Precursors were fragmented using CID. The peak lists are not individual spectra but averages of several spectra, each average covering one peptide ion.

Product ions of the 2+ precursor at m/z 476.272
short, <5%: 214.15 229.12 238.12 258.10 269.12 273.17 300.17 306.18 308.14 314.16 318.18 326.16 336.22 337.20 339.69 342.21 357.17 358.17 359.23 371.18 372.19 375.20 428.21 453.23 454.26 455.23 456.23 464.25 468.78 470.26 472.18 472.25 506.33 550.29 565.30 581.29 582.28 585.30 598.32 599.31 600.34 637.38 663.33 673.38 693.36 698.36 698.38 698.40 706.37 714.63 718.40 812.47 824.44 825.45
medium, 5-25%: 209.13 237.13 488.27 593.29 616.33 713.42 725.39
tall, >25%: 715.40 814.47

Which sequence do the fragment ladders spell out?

Precursor (2+) at m/z 476.272: neutral mass 950.529 Da.

Starting from water plus a proton (19.018), the y series reads from the C-terminus:
y? 359.23: +340.21 = residues not identified by this step
y? 488.27: +129.04 = E
y? 616.33: +128.06 = Q
y? 715.40: +99.07 = V
y? 814.47: +99.07 = V
Delta mass, final y ion to intact peptide (MH+): 137.07 = H

b ladder, starting at 1.007 for a proton, read from the N-terminus:
b2 237.13: +236.12 = a gap, perhaps H + V
b4 464.25: +227.12 = a gap, perhaps A + R, or L/I + N, or Q + V
b5 593.29: +129.04 = E
b6 706.37: +113.08 = L/I
Interval from the last b ion to the full peptide (MH+ less H2O): 227.16 = a gap, perhaps A + R, or K + V

These steps get as far as HVVQEL(227.16 Da), leaving the gaps open. Mass does not tell L from I, so L stands for either.

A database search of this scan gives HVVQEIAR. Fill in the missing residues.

227.16 Da is AR, whose residues add up to 227.138.
The whole peptide comes to 950.530 Da, against 950.529 measured.

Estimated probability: 0.99
Peak annotations: 209.13 a2 | 237.13 b2 | 258.10 internal QE | 318.18 b3-H2O | 342.21 y3-NH3 | 357.17 internal VQE | 358.17 internal VQE isotope | 359.23 y3 | 371.18 internal QEI | 456.23 internal VVQE | 464.25 b4 | 470.26 y4-H2O | 488.27 y4 | 565.30 a5 | 593.29 b5 | 598.32 y5-H2O | 599.31 y5-NH3 | 616.33 y5 | 698.38 y6-NH3 | 706.37 b6 | 715.40 y6 | 814.47 y7